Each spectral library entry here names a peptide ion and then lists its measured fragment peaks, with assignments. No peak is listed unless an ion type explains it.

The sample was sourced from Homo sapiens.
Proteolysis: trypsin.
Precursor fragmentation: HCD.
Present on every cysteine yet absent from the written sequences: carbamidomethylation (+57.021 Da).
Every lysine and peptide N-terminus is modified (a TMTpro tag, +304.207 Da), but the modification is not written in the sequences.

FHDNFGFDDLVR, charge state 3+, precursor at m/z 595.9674
120.080 62 immonium F
158.092 7 y1-NH3
175.119 41 y1
177.102 8 int(FG-CO)
185.165 6 int(LV-CO)
201.123 4 int(DL-CO)
205.097 7 int(FG)
213.159 2 int(LV)
229.118 4 int(DL)
230.077 6 int(DN)
234.123 3 int(NF-CO)
253.092 12 int(HD)
257.160 7 y2-NH3
262.118 2 int(NF)
263.101 2 int(FD)
274.187 6 y2
295.174 33 b2^2
305.213 15 cleaved tag
320.124 3 int(GFD)
343.682 2 b3-H2O^2
344.145 5 int(DDL)
352.688 60 b3^2
367.135 4 int(HDN)
370.243 3 y3-NH3
378.129 7 int(FDD)
387.271 37 y3
400.704 4 b4-H2O^2
401.195 5 b4-NH3^2
409.709 52 b4^2
424.287 29 a1
435.150 6 int(GFDD)
452.281 100 b1
474.237 2 b5-H2O^2
483.243 10 b5^2
485.270 3 y4-NH3
502.297 35 y4
503.239 7 b6-NH3^2
511.753 11 b6^2
561.345 6 a2
589.340 12 b2
590.291 13 precursor-NH3^3
617.323 22 y5
642.799 2 b8^2
659.296 3 y11-NH3^2
667.807 5 y11^2
691.800 6 b9-NH3^2
700.314 7 b9^2
704.366 8 b3
764.391 24 y6
804.384 2 y7-NH3
818.409 7 b4
821.412 78 y7
968.480 32 y8
1065.496 7 y9-NH3
1082.522 24 y9
1180.523 6 y10-NH3
1197.551 17 y10
1317.586 2 y11-NH3
1334.605 5 y11
Estimated probability: 99%

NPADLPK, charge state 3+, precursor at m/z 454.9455
141.102 1 int(PA-CO)
169.097 2 int(PA)
274.689 34 y2^2
284.123 16 int(PAD)
305.213 8 cleaved tag
391.261 8 a1
419.255 100 b1
451.318 39 y1
516.308 2 b2
548.370 73 y2
559.352 1 a3
570.319 1 b3-NH3
587.345 5 b3
661.455 2 y3
685.345 2 b4-NH3
702.371 77 b4
776.481 3 y4
787.461 1 a5
815.456 4 b5
Estimated probability: 99%

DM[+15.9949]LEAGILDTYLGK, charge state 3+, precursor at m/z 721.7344
136.075 36 immonium Y
143.118 10 int(GI-CO)
171.112 3 int(GI)
189.086 1 int(DT-CO)
199.071 3 int(DT-H2O)
201.123 2 int(LD-CO)
217.081 8 int(DT)
229.118 6 int(LD)
237.123 7 int(TY-CO)
242.149 2 int(AGI)
243.133 1 int(LE)
258.108 2 int(EAG)
265.118 2 int(TY)
284.196 1 int(GIL)
305.214 5 cleaved tag
312.155 11 int(LDT-H2O)
330.165 7 int(LDT)
342.202 2 int(ILD)
362.134 3 int(DTY-H2O)
380.144 1 int(DTY)
392.245 1 a1
399.222 2 int(GILD)
420.240 15 b1
451.318 18 y1
503.277 6 b2-CH4SO
508.340 100 y2
567.275 29 b2
616.360 5 b3-CH4SO
621.424 59 y3
652.364 5 a3
680.358 24 b3
745.403 10 b4-CH4SO
781.406 3 a4
784.486 14 y4
809.401 27 b4
816.439 8 b5-CH4SO
852.442 2 a5
862.426 1 b5-H2O
873.461 18 b6-CH4SO
880.438 20 b5
885.534 7 y5
919.449 4 b6-H2O
937.459 89 b6
982.551 3 y6-H2O
986.545 8 b7-CH4SO
1000.560 8 y6
1022.548 7 a7
1032.531 2 b7-H2O
1050.543 37 b7
1095.634 2 y7-H2O
1099.626 2 b8-CH4SO
1113.644 4 y7
1163.628 6 b8
1214.653 3 b9-CH4SO
1278.652 3 b9
1361.688 6 b10-H2O
1379.694 2 b10
Estimated probability: 99%

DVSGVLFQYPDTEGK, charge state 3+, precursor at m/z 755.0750
120.080 77 immonium F
136.075 26 immonium Y
185.092 8 int(PD-CO)
203.102 2 int(TE-CO)
213.087 19 int(PD)
217.081 2 int(DT)
231.097 2 int(TE)
233.164 7 int(LF-CO)
261.123 2 int(YP)
261.159 5 int(LF)
264.134 2 int(QY-CO)
276.134 18 int(FQ)
292.129 2 int(QY)
296.124 5 int(PDT-H2O)
305.214 5 cleaved tag
314.134 10 int(PDT)
376.150 2 int(YPD)
389.217 3 int(LFQ)
418.226 1 y5-H2O^2
420.240 19 b1
439.196 1 int(FQY)
443.176 3 int(PDTE)
451.318 11 y1
466.753 6 y6-H2O^2
475.758 19 y6^2
491.313 2 a2
508.340 43 y2
519.308 10 b2
557.289 5 y7^2
578.345 1 a3
588.331 2 b3-H2O
606.340 11 b3
619.371 4 y3-H2O
635.365 3 a4
637.382 17 y3
645.352 4 b4-H2O
663.361 68 b4
720.419 2 y4-H2O
734.435 24 a5
738.429 22 y4
744.418 2 b5-H2O
762.429 100 b5
835.445 2 y5-H2O
847.519 5 a6
853.456 14 y5
857.501 1 b6-H2O
875.513 69 b6
932.496 5 y6-H2O
950.509 56 y6
994.586 3 a7
1022.581 17 b7
1113.571 9 y7
1122.643 1 a8
1150.640 14 b8
1241.631 1 y8
1285.708 1 a9
1286.708 2 a9 M+1
1313.699 3 b9
Estimated probability: 99%

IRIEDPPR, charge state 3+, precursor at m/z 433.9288
157.108 4 y1-H2O
158.092 7 y1-NH3
175.118 46 y1
195.113 2 int(PP)
254.160 1 y2-H2O
255.145 10 y2-NH3
272.171 9 y2
287.703 5 b2^2
305.213 3 cleaved tag
351.213 9 y3-H2O
352.197 8 y3-NH3
369.224 100 y3
390.303 2 a1
408.766 6 b4^2
418.297 4 b1
457.274 1 b5-H2O^2
466.279 61 b5^2
514.259 1 int(RIED)
514.806 4 b6^2
557.371 9 b2-NH3
613.291 1 y5
670.455 3 b3-NH3
726.376 1 y6
865.452 1 y7-NH3
Estimated probability: 99%